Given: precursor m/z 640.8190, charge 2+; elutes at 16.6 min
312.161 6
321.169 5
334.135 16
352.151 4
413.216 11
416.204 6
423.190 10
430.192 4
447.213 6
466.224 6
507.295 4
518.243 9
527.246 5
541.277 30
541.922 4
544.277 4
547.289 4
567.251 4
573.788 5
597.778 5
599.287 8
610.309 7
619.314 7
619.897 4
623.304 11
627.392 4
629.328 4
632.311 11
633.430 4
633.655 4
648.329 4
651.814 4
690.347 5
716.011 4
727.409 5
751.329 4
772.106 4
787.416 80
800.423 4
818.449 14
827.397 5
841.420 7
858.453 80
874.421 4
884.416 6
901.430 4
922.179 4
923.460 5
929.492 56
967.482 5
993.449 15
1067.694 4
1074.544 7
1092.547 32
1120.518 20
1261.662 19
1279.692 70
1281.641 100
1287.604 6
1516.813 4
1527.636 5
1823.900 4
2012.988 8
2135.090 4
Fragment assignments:
- y(5)-NH3++, 312.161
- b(3)-H2O, 334.135
- b(3), 352.151
- y(3), 413.216
- b(4), 423.190
- y(4), 541.277
- y(5)-NH3, 623.304
- precursor-NH3++, 632.311
- y(6), 787.416
- y(7)-NH3, 841.420
- y(7), 858.453
- y(8), 929.492
- y(9)-H2O, 1074.544
- y(9), 1092.547
Ranked matches: {"STYAAFVQTHR": "confident, 99%"}
Precursor error: -5.8 ppm
Explained intensity: 45%
Bonds covered: 6 of 10
From protein: HLA class II histocompatibility antigen, DP alpha 1 chain (HLA-DPA1, P20036)
Position in protein: 38-48
Species: Homo sapiens
Precursor neutral mass: 1279.623 Da

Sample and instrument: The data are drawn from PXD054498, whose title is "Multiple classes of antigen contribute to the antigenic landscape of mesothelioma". Origin (species): Homo sapiens. Sample conditions: material: pleural effusion cells; clinical group: epithelioid malignant pleural mesothelioma; extract: HLA class I peptides (W6/32 immunoprecipitation). The peptides went into the measurement without being digested by a protease. Which instrument? Bruker Daltonics timsTOF series.